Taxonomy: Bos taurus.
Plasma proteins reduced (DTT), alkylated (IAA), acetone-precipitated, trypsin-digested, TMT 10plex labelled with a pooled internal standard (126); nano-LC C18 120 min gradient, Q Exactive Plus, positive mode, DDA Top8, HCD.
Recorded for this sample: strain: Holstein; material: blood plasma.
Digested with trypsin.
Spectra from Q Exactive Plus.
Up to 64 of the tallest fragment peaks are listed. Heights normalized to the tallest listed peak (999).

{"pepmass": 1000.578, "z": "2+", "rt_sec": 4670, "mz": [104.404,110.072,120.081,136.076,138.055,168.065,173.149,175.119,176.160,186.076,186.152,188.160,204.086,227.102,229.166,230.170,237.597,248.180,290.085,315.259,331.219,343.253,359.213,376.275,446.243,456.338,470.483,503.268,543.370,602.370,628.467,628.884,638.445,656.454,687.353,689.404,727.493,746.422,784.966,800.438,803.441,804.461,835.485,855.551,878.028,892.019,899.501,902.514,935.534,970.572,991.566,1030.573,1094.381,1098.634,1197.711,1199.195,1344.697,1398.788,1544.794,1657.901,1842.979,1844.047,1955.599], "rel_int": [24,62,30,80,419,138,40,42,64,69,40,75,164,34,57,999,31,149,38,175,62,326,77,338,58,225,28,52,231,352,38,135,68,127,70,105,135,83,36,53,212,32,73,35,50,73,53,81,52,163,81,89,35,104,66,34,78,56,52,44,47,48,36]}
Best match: [+229.1629]-ILSLAQDQVGGSPEK[+229.1629] (prob. 0.99)
Monoisotopic mass: 1999.1356 Da | Explained intensity: 61% | Backbone bonds with an ion: 13 of 14 | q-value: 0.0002 | Source protein: Complement component 4A (C4A, A0AAA9S3H4) | Taxon: Bos taurus
Labelled peaks: 230.170 = cleaved tag, 602.370 = y3, 376.275 = y1, 343.253 = b1, 543.370 = b3, 456.338 = b2, 803.441 = y6, 315.259 = a1, 970.572 = b7, 727.493 = b5, 656.454 = b4, 689.404 = y4, 1098.634 = b8, 1030.573 = y8, 746.422 = y5, 991.566 = precursor-H2O²⁺, 902.514 = y7, 1344.697 = y11, 638.445 = b4-H2O, 1197.711 = b9, 1398.788 = b12, 1657.901 = y14, 855.551 = b6, 227.102 = int. PE